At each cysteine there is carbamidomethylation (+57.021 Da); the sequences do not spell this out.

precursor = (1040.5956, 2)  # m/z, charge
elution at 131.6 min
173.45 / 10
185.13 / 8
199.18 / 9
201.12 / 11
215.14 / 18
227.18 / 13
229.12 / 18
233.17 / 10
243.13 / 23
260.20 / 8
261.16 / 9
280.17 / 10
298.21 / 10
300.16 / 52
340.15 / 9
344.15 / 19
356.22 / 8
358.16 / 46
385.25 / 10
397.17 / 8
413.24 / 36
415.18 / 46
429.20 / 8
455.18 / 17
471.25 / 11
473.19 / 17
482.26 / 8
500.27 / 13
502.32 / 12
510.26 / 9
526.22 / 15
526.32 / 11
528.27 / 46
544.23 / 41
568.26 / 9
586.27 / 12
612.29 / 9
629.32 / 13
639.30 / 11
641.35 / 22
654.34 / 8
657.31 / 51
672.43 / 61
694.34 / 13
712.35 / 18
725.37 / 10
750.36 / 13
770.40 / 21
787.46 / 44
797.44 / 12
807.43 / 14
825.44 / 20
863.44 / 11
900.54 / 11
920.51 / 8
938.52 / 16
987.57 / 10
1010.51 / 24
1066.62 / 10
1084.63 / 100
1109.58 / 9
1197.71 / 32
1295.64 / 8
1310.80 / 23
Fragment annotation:
int. AI: 185.13
int. II-CO: 199.18
int. SL: 201.12
a2: 215.14
int. II: 227.18
int. DL: 229.12
b2: 243.13
y2: 260.20
int. AII: 298.21
int. LDA: 300.16
b3-H2O: 340.15
int. DLD: 344.15
int. LEL: 356.22
b3: 358.16
int. LDAI: 413.24
int. DLDA: 415.18
b4: 471.25
int. EDLD: 473.19
y4: 502.32
b5-H2O: 568.26
b5: 586.27
a6: 629.32
b6-H2O: 639.30
b6: 657.31
y6: 672.43
b7: 770.40
y7: 787.46
y8: 900.54
y9: 987.57
y10-H2O: 1066.62
y10: 1084.63
y11: 1197.71
y12: 1310.80
Plausible peptides:
#1 IEDLDAIILPSLN(deam)GLELIK - near certain, 99%
Mods: deamidation on N13
Formula: C95H162N20O31
Mass error: +2.5 ppm
Matched intensity: 64%
Backbone bonds with an ion: 14 of 18
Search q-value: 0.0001
Protein: Sigma-54 interaction domain protein (atoC, D5RBS7)
Protein's organism: Fusobacterium nucleatum
Residues the ladder does not order: I1-E2, G14-L15, E16-L17, I18-K19

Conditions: Biological source: Fusobacterium nucleatum subsp. nucleatum ATCC 23726. The enzyme used for digestion was trypsin. Fragmentation was carried out by HCD, with Orbitrap Fusion as the instrument.